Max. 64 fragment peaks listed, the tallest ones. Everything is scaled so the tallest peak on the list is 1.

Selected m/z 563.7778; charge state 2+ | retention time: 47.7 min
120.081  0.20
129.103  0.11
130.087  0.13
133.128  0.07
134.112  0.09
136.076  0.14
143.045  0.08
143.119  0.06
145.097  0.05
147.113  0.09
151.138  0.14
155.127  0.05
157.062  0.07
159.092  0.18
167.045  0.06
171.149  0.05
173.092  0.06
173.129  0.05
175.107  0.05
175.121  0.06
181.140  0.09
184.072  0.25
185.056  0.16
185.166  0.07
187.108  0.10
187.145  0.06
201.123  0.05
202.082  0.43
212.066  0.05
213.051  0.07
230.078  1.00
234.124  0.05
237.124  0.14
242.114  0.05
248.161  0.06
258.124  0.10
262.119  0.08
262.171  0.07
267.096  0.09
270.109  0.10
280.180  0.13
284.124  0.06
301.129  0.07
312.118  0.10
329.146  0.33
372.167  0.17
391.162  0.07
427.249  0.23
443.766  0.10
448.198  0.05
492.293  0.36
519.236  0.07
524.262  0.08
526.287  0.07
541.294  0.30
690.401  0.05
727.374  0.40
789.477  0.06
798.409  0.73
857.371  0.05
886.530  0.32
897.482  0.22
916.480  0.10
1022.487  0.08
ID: NDVAWNFEK[+4.0251] - 0.99
Mods: a SILAC label on K9; Theoretical neutral mass: 1125.5393 Da; Intensity explained: 60%; Protein: Glutathione peroxidase 1 (GPX1, P07203); Position in protein: 158-166; Species: Homo sapiens; Neutral mass: 1125.541 Da; Residues whose order the peaks leave open: N1-D2
Marked peaks: 120.081 = imm F, 133.128 = y1-H2O, 134.112 = y1-NH3, 151.138 = y1, 159.092 = imm W, 202.082 = a2, 212.066 = b2-H2O, 213.051 = b2-NH3, 230.078 = b2, 234.124 = int. NF-CO, 258.124 = int. AW, 262.119 = int. NF, 262.171 = y2-H2O, 280.180 = y2, 301.129 = int. WN, 312.118 = b3-NH3, 329.146 = b3, 372.167 = int. AWN, 391.162 = int. NFE, 427.249 = y3, 448.198 = int. WNF, 519.236 = int. AWNF, 524.262 = y4-NH3, 541.294 = y4, 727.374 = y5, 798.409 = y6, 897.482 = y7

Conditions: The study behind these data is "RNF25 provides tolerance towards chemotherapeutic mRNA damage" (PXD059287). The sample was obtained from Homo sapiens. Recorded for this sample: strain: HAP1; material: cells; dose: 5 µM; time: 4 hours; extract: diGly (ubiquitin remnant) peptide enrichment. Cleaved with trypsin. Acquisition details: instrument Q Exactive Plus, fragmentation HCD.